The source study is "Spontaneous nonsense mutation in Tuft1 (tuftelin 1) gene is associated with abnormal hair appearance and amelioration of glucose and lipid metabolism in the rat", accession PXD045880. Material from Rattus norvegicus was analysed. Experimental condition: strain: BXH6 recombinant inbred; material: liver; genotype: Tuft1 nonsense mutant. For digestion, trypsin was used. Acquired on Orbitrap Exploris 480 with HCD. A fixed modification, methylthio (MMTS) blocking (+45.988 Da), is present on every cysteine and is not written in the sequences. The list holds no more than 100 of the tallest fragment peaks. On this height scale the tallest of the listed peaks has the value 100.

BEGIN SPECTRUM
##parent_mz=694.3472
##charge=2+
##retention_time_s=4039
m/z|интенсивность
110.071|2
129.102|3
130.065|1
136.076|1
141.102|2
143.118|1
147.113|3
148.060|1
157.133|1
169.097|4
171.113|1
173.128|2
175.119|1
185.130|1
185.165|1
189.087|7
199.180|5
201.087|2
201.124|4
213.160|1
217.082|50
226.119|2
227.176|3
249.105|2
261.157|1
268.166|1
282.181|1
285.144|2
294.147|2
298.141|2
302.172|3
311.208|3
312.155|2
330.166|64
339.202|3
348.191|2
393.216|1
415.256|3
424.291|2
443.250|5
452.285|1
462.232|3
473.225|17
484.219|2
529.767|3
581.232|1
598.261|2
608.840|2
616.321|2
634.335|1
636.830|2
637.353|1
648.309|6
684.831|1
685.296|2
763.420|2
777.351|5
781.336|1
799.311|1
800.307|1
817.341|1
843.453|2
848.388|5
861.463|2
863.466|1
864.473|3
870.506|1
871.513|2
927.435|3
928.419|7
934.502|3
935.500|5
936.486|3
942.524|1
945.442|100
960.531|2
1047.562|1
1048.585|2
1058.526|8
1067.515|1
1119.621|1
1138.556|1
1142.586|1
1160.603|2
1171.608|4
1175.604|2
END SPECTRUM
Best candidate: SELLPAEWNSNK (confident, 99%)
Modified residues: none
Calculated monoisotopic mass: 1386.6779 Da
Precursor error: +1.4 ppm
Observed mass: 1386.680 Da
Residues the ladder does not order: S1-E2
Assignments: 129.102 = y1-H2O, 141.102 = internal-PA-CO, 147.113 = y1, 169.097 = internal-PA, 189.087 = a2, 199.180 = internal-LL-CO, 201.087 = internal-AE, 217.082 = b2, 227.176 = internal-LL, 261.157 = y2, 282.181 = internal-LPA, 298.141 = internal-PAE, 302.172 = a3, 312.155 = b3-H2O, 330.166 = b3, 348.191 = y3, 415.256 = a4, 443.250 = b4, 462.232 = y4, 473.225 = y8 2+, 484.219 = internal-PAEW, 529.767 = y9 2+, 598.261 = internal-PAEWN, 648.309 = y5, 685.296 = internal-PAEWNS, 777.351 = y6, 848.388 = y7, 927.435 = y8-H2O, 928.419 = y8-NH3, 945.442 = y8, 1058.526 = y9, 1171.608 = y10
Probably co-isolated: LGPALATGNVVVM(ox)K/2 at m/z 693.39, with 171.113 = b2, 268.166 = b3, 294.147 = y2, 339.202 = b4, 393.216 = y3, 452.285 = b5, 863.466 = y8, 934.502 = y9